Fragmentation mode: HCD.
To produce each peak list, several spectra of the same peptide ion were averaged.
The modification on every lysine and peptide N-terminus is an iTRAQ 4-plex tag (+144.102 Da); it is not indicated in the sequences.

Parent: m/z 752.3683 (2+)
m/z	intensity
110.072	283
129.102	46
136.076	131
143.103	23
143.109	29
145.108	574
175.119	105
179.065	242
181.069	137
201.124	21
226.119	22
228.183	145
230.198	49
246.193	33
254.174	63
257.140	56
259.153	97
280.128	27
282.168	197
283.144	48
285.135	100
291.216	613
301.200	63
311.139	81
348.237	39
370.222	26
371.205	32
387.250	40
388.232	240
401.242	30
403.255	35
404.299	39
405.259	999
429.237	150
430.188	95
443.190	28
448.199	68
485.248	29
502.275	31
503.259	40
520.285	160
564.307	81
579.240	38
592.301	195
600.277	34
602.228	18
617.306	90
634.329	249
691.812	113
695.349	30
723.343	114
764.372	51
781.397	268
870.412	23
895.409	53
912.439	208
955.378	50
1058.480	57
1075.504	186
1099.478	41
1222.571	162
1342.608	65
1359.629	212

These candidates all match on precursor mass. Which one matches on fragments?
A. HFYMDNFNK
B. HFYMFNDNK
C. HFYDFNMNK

B, that is, HFYMFNDNK. Ion types: b and y; matched: 11 for A, 14 for B and 9 for C.

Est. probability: 99%
Marked peaks:
291.216,y(1)
405.259,y(2)
520.285,y(3)
634.329,y(4)
781.397,y(5)
912.439,y(6)
1075.504,y(7)
1222.571,y(8)
282.168,b(1)
429.237,b(2)
592.301,b(3)
723.343,b(4)
870.412,b(5)
1099.478,b(7)
387.250,y(2)-H2O
388.232,y(2)-NH3
502.275,y(3)-H2O
503.259,y(3)-NH3
617.306,y(4)-NH3
764.372,y(5)-NH3
895.409,y(6)-NH3
1058.480,y(7)-NH3
254.174,a(1)
401.242,a(2)
564.307,a(3)
695.349,a(4)
283.144,internal FY-CO
311.139,internal FY
110.072,imm. H
136.076,imm. Y
145.108,cleaved tag